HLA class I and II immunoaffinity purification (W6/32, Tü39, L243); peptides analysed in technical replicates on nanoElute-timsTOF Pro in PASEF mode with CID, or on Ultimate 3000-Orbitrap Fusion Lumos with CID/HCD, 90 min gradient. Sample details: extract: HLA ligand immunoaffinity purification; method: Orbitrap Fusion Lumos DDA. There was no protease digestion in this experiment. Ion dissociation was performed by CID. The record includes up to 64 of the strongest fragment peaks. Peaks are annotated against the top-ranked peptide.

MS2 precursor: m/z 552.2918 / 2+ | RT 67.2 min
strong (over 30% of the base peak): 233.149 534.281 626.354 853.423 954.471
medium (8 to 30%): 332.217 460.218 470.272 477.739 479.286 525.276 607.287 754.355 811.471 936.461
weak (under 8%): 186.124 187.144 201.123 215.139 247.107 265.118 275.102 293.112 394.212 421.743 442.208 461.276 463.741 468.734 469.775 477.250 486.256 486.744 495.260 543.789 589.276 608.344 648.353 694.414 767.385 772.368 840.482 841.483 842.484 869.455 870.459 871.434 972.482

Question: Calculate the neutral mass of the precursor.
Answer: By the relation M = (m/z − 1.00728) × 2, M is 1102.569 Da.

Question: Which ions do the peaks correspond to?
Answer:
internal GK: 186.124
internal VT: 201.123
y2-H2O+: 215.139
y2+: 233.149
a2+: 265.118
b2-H2O+: 275.102
b2+: 293.112
y3+: 332.217
internal FFV: 394.212
b4-H2O+: 460.218
y4-H2O+: 461.276
b8-H2O++: 477.739
y4+: 479.286
b8++: 486.744
internal FFVT: 495.260
b5-H2O+: 607.287
y5-H2O+: 608.344
y5+: 626.354
b6-H2O+: 754.355
b6+: 772.368
y7+: 811.471
b7-H2O+: 853.423
b7+: 871.434
b8-H2O+: 954.471
b8+: 972.482

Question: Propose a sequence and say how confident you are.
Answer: EYGKFFVTL
Match confidence: 0.99
Close rivals: none found

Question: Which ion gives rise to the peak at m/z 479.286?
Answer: At m/z 479.286: y4+, corresponding to the last 4 residues (FVTL), charge 1+.

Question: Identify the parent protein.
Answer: Rho GTPase-activating protein 17 (ARHGAP17, Q68EM7), residues 207 to 215.